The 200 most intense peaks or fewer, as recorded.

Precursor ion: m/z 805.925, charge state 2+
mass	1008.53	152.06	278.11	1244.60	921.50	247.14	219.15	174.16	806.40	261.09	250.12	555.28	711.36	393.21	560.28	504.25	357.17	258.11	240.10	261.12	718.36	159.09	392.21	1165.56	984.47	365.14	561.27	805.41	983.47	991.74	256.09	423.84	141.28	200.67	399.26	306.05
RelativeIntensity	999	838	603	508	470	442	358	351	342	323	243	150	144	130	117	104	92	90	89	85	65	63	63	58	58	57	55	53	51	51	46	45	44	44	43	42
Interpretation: FVEQVSPIGVYTSGK [confident]
Modifications: none; Formula: C74H115N17O23; Calculated mass: 1609.8352 Da; Bonds covered: 7 of 14; Measured neutral mass: 1609.835 Da; Residues the ladder does not order: F1-V2, E3-Q4, P7-I8, G9-V10, T12-K15
Ion assignments: {"219.15": "a2", "247.14": "b2", "357.17": "internal VEQ", "392.21": "y4", "504.25": "b4", "555.28": "y5", "711.36": "y7", "921.50": "y9", "1008.53": "y10"}

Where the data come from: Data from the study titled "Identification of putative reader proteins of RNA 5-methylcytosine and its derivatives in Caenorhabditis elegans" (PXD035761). organism=Caenorhabditis elegans. Enzyme: trypsin. The spectra were recorded on Q Exactive. The peak lists were processed by MaxQuant, which moves fragments of known charge to their 1+ m/z.